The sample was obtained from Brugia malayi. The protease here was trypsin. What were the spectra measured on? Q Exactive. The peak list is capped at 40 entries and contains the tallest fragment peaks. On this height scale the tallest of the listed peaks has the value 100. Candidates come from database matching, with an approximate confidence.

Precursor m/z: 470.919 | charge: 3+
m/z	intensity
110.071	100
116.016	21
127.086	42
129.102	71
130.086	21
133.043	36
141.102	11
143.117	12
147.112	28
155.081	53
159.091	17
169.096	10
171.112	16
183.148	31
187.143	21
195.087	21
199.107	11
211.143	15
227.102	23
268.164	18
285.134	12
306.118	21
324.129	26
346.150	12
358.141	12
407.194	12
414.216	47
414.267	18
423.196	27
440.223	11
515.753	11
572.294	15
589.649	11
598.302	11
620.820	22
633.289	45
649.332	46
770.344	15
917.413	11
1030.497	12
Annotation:
immonium H: 110.07
y1-H2O: 129.10
y1-NH3: 130.09
a2: 143.12
y1: 147.11
b2: 171.11
b3: 268.16
int PEM: 358.14
y3: 407.19
y10+++: 414.22
y8++: 515.75
y9++: 572.29
y10++: 620.82
y5: 633.29
y11++: 649.33
y6: 770.34
y7: 917.41
y8: 1030.50
First choice: IGPILFHPEMEK
Assignment confidence: confident
Calculated monoisotopic mass: 1409.7377 Da | Intensity explained: 53% | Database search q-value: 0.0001 | Source protein: Bm9315 (Bm9315, A0A0J9Y9Q6) | Taxon: Brugia malayi